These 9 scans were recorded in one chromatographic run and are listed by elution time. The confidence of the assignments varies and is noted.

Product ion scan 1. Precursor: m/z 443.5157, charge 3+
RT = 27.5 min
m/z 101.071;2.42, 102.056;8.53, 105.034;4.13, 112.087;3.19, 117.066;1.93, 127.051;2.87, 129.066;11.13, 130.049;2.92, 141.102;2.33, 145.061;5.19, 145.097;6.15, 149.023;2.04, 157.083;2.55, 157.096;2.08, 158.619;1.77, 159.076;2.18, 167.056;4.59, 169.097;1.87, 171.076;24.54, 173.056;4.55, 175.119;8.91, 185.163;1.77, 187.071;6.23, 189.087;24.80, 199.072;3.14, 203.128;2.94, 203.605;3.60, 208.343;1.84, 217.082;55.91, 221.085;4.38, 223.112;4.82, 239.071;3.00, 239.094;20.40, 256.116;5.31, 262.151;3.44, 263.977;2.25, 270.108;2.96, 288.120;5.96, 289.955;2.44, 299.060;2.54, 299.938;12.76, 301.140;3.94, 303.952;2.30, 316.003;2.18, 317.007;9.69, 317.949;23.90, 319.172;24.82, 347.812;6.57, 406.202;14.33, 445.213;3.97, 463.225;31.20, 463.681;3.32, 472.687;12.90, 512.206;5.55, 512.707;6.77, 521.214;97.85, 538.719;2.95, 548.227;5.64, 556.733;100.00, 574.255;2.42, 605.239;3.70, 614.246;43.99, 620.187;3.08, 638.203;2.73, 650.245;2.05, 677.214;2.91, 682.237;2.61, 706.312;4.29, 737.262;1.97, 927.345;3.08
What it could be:
#1 TDAPSEGGEGSGSR with a sodium ion in place of a proton (+21.982 Da); the site is not settled, 90%
Assigned peaks:
175.12 y1
262.15 y2
319.17 y3
406.20 y4
203.61 y4^2+
463.23 y5
706.31 y8
472.69 y10^2+
521.21 y11^2+
347.81 y11^3+
556.73 y12^2+
614.25 y13^2+
217.08 b2
288.12 b3
445.21 y5-H2O
223.11 y5-H2O^2+
574.26 y6-H2O
927.35 y10-NH3
463.68 y10-H2O^2+
512.21 y11-H2O^2+
605.24 y13-H2O^2+
199.07 b2-H2O
270.11 b3-H2O
189.09 a2
117.07 int GS-CO
127.05 int GS-H2O
141.10 int AP-CO
145.06 int GS
159.08 int DA-CO
169.10 int AP
187.07 int DA
102.06 immonium E
112.09 immonium R-NH3
512.71 y11-H2O^2+ isotope

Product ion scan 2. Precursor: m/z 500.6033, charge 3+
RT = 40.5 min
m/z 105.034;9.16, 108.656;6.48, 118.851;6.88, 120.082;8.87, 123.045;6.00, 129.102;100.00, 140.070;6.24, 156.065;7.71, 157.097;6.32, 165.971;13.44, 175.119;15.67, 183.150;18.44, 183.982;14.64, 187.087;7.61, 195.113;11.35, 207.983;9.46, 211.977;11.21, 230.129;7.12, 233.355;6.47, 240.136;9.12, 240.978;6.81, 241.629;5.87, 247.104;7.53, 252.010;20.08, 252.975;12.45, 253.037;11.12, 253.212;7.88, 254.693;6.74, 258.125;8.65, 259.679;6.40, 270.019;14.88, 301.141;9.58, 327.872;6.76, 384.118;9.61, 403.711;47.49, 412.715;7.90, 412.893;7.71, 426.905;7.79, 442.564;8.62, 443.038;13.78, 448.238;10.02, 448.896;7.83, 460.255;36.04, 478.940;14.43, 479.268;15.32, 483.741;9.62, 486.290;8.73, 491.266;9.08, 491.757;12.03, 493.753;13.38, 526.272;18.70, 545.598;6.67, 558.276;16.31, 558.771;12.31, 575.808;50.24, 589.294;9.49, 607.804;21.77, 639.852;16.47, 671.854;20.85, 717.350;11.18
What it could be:
#1 GVKVEVTH[Oxidation]RGNMR isolated at M+1, 40%
#2 GVKVEVTHRGNM[Oxidation]R isolated at M+1, 35%
The fragments leave the site open.
Assigned peaks for the leading candidate:
175.12 y1
493.75 y8^2+
558.28 y9^2+
607.80 y10^2+
671.85 y11^2+
448.24 y11^3+
157.10 b2
129.10 a2

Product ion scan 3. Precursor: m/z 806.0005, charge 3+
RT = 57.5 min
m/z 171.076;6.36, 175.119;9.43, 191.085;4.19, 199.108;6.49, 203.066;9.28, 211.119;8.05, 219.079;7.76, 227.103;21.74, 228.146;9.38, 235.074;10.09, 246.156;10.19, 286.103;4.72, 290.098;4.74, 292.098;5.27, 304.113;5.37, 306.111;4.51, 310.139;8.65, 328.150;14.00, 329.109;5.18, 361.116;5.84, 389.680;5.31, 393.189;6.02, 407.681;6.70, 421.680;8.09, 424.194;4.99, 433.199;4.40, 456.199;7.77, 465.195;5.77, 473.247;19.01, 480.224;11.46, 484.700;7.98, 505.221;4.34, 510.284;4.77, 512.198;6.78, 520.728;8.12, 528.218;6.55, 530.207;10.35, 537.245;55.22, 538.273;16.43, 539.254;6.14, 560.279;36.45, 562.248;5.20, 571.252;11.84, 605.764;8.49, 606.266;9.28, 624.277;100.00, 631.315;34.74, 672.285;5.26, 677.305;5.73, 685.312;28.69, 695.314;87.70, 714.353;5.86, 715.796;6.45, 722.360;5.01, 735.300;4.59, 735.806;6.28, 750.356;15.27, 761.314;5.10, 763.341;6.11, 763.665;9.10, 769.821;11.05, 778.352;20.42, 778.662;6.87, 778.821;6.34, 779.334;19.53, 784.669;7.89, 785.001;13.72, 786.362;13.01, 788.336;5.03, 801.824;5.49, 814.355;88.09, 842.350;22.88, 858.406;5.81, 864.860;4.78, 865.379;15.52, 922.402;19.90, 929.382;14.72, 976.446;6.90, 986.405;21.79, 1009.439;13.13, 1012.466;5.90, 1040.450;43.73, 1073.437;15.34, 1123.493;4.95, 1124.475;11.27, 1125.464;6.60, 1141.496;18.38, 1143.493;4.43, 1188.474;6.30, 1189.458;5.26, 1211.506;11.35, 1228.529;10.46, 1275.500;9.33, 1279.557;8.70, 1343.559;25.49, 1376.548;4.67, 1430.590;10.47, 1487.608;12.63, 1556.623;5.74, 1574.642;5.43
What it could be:
#1 ARFYM[Oxidation]EPETSDSGSM[Dioxidation]ASGSMAR, 45%
#2 ARFYM[Oxidation]EPETSDSGSMASGSM[Dioxidation]AR, 40%
The fragments leave the site open.
Assigned peaks for the leading candidate:
175.12 y1
246.16 y2
842.35 y8
421.68 y8^2+
929.38 y9
465.20 y9^2+
986.41 y10
1073.44 y11
1188.47 y12
1275.50 y13
1376.55 y14
801.82 y16^2+
228.15 b2
538.27 b4
685.31 b5
814.36 b6
407.68 b6^2+
1040.45 b8
520.73 b8^2+
1141.50 b9
571.25 b9^2+
1228.53 b10
1343.56 b11
672.29 b11^2+
1430.59 b12
715.80 b12^2+
1487.61 b13
1574.64 b14
484.70 y10-H2O^2+
528.22 y11-H2O^2+
211.12 b2-NH3
750.36 b6-CH4SO
1123.49 b9-H2O
1124.48 b9-NH3
562.25 b9-H2O^2+
1211.51 b10-NH3
605.76 b10-H2O^2+
1279.56 b11-CH4SO
735.30 b13-H2O^2+
1556.62 b14-H2O
778.82 b14-H2O^2+
510.28 a4
786.36 a6
784.67 prec-CH4SO^3+
191.09 int SM-CO
199.11 int EP-CO
203.07 int SD
219.08 int SM
227.10 int EP
235.07 int M[Dioxidation]A
286.10 int TSD-H2O
290.10 int SDS
304.11 int TSD
310.14 int PET-H2O
328.15 int PET
530.21 int PETSD
606.27 b10-H2O^2+ isotope
735.81 b13-H2O^2+ isotope
785.00 prec-CH4SO^3+ isotope

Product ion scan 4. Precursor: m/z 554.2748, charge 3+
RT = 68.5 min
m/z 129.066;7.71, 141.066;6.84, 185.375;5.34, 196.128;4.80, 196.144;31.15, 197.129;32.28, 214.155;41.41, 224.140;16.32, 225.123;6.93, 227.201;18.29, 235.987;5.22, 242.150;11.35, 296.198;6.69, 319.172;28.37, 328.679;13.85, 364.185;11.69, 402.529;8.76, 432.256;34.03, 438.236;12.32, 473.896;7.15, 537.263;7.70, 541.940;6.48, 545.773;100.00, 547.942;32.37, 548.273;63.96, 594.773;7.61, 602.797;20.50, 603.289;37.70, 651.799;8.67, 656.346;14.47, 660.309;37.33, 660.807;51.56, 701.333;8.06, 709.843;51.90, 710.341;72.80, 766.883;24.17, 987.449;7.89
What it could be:
#1 QLVDN[Deamidated]YRDSHLGSR, 95%
Monoisotopic mass: 1659.7965 Da
Assigned peaks:
319.17 y3
432.26 y4
656.35 y6
328.68 y6^2+
545.77 y9^2+
603.29 y10^2+
660.81 y11^2+
710.34 y12^2+
473.90 y12^3+
766.88 y13^2+
242.15 b2
537.26 y9-NH3^2+
594.77 y10-NH3^2+
651.80 y11-H2O^2+
701.33 y12-H2O^2+
224.14 b2-H2O
225.12 b2-NH3
438.24 b4-H2O
987.45 b8-H2O
214.16 a2
548.27 prec-H2O^3+

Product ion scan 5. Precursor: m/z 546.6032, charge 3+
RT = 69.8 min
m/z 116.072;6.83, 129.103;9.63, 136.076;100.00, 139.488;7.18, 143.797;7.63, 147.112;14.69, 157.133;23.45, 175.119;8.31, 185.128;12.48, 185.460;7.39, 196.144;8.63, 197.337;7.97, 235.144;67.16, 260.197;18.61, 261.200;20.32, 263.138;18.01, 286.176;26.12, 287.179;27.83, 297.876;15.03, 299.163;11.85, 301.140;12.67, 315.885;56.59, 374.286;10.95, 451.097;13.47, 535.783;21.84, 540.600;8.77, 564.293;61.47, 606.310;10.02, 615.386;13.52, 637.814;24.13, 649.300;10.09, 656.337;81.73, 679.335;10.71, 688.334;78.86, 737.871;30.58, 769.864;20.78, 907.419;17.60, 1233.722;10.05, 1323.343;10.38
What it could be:
#1 VYTM[Oxidation]GPPREELSSR, 40%
Assigned peaks:
175.12 y1
535.78 y9^2+
564.29 y10^2+
637.81 y11^2+
688.33 y12^2+
769.86 y13^2+
263.14 b2
656.34 y12-CH4SO^2+
679.34 y12-H2O^2+
737.87 y13-CH4SO^2+
235.14 a2
540.60 prec-H2O^3+
136.08 immonium Y

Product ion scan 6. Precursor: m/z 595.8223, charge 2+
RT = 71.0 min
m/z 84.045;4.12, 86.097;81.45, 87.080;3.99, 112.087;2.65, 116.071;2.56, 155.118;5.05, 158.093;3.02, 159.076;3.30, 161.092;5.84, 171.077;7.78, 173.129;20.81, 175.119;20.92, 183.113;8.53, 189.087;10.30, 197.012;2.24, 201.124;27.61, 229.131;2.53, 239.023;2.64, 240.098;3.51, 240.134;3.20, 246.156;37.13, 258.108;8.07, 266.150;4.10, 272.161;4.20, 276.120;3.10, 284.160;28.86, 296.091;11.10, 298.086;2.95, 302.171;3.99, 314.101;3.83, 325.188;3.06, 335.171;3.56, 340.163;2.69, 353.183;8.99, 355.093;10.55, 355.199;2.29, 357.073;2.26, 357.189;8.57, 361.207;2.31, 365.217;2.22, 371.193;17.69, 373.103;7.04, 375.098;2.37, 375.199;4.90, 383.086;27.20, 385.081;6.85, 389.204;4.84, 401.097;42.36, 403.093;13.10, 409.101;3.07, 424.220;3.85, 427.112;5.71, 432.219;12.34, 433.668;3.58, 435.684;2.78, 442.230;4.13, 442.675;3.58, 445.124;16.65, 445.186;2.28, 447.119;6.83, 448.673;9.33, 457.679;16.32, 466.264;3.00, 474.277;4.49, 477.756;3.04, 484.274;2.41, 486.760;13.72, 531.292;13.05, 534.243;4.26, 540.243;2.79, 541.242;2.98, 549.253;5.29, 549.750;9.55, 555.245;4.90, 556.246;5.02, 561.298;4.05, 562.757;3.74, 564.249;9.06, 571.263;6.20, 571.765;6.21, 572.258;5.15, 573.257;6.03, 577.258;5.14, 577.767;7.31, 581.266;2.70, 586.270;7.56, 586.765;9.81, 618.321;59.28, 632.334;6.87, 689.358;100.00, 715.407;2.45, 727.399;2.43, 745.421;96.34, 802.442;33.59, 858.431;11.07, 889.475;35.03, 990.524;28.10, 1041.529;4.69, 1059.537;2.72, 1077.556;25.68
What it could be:
#1 ISTSLASVE[Carbamidomethyl]AR, 70%
Assigned peaks:
175.12 y1
246.16 y2
432.22 y3
531.29 y4
618.32 y5
689.36 y6
802.44 y7
889.48 y8
990.52 y9
1077.56 y10
201.12 b2
302.17 b3
389.20 b4
158.09 y1-NH3
229.13 y2-NH3
486.76 y9-H2O^2+
1059.54 y10-H2O
183.11 b2-H2O
284.16 b3-H2O
371.19 b4-H2O
484.27 b5-H2O
173.13 a2
361.21 a4
159.08 int AS
161.09 int ST-CO
171.08 int ST-H2O
189.09 int ST
240.10 int E[Carbamidomethyl]A-H2O
258.11 int E[Carbamidomethyl]A
272.16 int SLA
276.12 int STS
86.10 immonium L/I
112.09 immonium R-NH3

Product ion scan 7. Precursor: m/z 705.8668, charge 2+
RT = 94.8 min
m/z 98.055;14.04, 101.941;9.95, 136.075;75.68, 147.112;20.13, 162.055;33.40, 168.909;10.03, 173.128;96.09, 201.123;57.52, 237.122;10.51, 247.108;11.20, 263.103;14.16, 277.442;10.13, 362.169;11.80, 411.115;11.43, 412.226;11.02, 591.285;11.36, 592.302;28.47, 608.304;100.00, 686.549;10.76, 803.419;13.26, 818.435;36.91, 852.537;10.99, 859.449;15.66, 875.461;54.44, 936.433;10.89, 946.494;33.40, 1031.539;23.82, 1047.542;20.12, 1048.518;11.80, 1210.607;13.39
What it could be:
#1 SLYTAGPLP[Oxidation]FNSK, 60%
#2 SLYTAGP[Oxidation]LPFNSK, 10%
The fragments leave the site open.
Assigned peaks for the leading candidate:
147.11 y1
608.30 y5
818.44 y7
875.46 y8
946.49 y9
1047.54 y10
1210.61 y11
201.12 b2
803.42 b8
173.13 a2
136.08 immonium Y

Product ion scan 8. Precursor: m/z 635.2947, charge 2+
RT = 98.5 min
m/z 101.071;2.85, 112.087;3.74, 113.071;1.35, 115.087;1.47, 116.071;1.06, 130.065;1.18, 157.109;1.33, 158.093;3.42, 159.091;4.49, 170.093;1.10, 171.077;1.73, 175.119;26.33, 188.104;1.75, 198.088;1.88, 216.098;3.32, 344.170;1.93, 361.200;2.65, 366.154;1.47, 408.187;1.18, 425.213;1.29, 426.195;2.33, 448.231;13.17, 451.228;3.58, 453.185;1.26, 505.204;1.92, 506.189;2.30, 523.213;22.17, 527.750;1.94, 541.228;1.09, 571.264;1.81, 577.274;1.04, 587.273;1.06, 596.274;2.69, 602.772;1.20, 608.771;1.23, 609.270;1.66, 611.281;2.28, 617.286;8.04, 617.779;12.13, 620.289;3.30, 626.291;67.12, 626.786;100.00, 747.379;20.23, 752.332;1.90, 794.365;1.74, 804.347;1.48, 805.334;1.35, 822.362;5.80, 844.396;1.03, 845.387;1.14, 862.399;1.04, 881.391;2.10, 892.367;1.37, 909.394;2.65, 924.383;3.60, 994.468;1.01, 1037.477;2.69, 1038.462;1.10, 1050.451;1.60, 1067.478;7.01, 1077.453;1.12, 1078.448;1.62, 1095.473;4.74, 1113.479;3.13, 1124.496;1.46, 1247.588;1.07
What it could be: unknown

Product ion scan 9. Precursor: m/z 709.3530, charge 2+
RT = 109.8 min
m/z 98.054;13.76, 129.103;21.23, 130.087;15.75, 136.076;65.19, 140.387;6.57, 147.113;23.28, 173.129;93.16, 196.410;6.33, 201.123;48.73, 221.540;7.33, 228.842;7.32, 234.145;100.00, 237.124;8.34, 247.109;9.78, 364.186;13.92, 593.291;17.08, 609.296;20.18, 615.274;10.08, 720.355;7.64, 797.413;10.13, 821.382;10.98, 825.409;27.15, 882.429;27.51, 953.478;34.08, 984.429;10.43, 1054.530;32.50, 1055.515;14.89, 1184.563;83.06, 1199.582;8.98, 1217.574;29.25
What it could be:
#1 SLYTAGPLPFDSK + a sodium ion in place of a proton (+21.982 Da) (site open), 90%
Assigned peaks:
147.11 y1
234.15 y2
615.27 y5
825.41 y7
882.43 y8
953.48 y9
1054.53 y10
1217.57 y11
609.30 y11^2+
201.12 b2
364.19 b3
593.29 b6
1184.56 b11
129.10 y1-H2O
130.09 y1-NH3
1199.58 y11-H2O
173.13 a2
136.08 immonium Y

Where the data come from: Source species: Arabidopsis thaliana. The study examines arginine methylation of the Arabidopsis silencing effector AGO1 and the PRMT enzymes responsible. An AGO1 protein band excised from SDS-PAGE was digested and analysed by LC-MS/MS to map symmetric and asymmetric arginine dimethylation sites. Sample details: extract: in-gel trypsin digest. The proteins were cleaved with trypsin. Spectrometer: Q Exactive.